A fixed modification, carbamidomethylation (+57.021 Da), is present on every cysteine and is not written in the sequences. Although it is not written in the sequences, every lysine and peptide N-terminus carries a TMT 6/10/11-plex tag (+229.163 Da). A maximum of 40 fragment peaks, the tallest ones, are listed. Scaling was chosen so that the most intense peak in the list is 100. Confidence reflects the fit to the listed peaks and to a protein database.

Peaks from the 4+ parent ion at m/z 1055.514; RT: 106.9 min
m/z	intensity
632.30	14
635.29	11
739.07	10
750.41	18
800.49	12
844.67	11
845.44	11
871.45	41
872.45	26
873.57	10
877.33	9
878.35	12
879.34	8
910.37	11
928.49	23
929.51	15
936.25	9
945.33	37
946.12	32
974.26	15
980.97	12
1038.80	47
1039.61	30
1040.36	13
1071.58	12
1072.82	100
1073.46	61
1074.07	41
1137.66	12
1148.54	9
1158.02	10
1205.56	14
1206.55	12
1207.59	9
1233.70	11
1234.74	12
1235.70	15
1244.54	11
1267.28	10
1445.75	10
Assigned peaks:
1072.82  y18^2
1038.80  b18^2
871.45  b7
945.33  y15^2
872.45  b7+i
928.49  b8
750.41  y5
929.51  b8+i
1205.56  b22-H2O^2
632.30  b4
800.49  b6
910.37  b8-H2O
635.29  y4
739.07  b13^2
Rank 1: EGESPAAGPPPQELVEEEPSAPPTLLEEETEDGSDK, very likely
Modified residues: only the fixed ones; Molecular formula: C175[13C]8H286N40[15N]2O71; Share of listed intensity explained: 48%; Bond coverage: 9 of 35; Organism: Homo sapiens; Precursor neutral mass: 4218.027 Da

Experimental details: The sample was prepared from Homo sapiens. Recorded for this sample: fraction: 2. Peptides were produced with trypsin as the protease. Acquired on Orbitrap Fusion Lumos with CID. Low-resolution MS/MS; allow 0.5 m/z on fragment masses.